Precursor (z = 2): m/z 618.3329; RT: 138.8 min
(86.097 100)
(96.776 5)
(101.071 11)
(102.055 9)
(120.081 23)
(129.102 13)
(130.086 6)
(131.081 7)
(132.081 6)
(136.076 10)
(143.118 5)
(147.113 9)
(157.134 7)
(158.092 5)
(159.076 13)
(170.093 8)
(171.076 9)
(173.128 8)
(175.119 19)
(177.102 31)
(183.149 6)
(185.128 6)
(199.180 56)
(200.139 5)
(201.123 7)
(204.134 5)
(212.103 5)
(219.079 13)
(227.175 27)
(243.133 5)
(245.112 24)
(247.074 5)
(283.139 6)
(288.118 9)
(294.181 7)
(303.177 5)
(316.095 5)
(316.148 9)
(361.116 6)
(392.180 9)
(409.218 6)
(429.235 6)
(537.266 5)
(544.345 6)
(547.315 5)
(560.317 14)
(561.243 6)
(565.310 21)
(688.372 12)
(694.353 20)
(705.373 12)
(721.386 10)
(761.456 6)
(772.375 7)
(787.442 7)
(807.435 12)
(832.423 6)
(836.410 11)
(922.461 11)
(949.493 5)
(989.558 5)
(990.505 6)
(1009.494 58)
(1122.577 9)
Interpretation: ILSDLEGVAYR
P(correct): 99%
Modifications: none
Formula: C55H90N14O18
Bond coverage: 8 of 10
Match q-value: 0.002
Measured neutral mass: 1234.651 Da
Residues the ladder does not order: G7-V8, A9-Y10
Marked peaks:
imm(L/I) 86.097
imm(E) 102.055
imm(Y) 136.076
y1-NH3 158.092
LS-CO internal 173.128
y1 175.119
a2 199.180
LS internal 201.123
b2 227.175
LE internal 243.133
LSD internal 316.148
y3 409.218
b4 429.235
y5 565.310
y6 694.353
y7 807.435
y8 922.461
y9 1009.494
y10 1122.577

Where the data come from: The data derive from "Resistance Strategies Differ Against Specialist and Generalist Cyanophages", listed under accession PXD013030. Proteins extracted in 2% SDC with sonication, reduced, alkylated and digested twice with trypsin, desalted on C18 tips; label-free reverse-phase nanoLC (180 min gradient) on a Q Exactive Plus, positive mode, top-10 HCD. Sample details: organism: Synechococcus; treatment: cyanophage infection. Proteolysis was carried out with trypsin. The data were collected using HCD fragmentation.